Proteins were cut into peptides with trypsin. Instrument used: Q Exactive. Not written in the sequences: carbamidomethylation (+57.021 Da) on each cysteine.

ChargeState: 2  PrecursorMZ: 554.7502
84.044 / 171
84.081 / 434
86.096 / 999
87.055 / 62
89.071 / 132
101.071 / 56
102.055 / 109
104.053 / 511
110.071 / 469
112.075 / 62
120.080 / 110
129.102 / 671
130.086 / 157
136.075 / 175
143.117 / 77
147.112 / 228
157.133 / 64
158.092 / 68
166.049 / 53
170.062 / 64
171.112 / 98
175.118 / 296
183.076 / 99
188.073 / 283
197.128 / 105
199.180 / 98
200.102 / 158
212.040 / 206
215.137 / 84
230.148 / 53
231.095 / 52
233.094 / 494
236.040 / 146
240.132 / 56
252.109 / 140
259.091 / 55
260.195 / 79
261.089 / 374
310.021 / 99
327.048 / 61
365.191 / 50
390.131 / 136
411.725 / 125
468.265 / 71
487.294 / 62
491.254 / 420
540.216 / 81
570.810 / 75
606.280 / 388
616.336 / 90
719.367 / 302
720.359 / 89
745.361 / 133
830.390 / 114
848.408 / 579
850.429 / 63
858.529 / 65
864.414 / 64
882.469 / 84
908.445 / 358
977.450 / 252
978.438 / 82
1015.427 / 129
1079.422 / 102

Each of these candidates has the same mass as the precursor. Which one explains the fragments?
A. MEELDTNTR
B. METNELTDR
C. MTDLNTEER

MEELDTNTR, choice A. Number of matched b and y ions: 8 for A, 4 for B and 3 for C.

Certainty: 99%
Ion assignments: 175.118 = y_1 | 491.254 = y_4 | 606.280 = y_5 | 719.367 = y_6 | 848.408 = y_7 | 977.450 = y_8 | 261.089 = b_2 | 390.131 = b_3 | 158.092 = y_1-17 | 830.390 = y_7-18 | 233.094 = a_2 | 231.095 = int EE-28 | 259.091 = int EE | 84.044 = immonium E-18 | 86.096 = immonium L/I | 87.055 = immonium N | 102.055 = immonium E | 104.053 = immonium M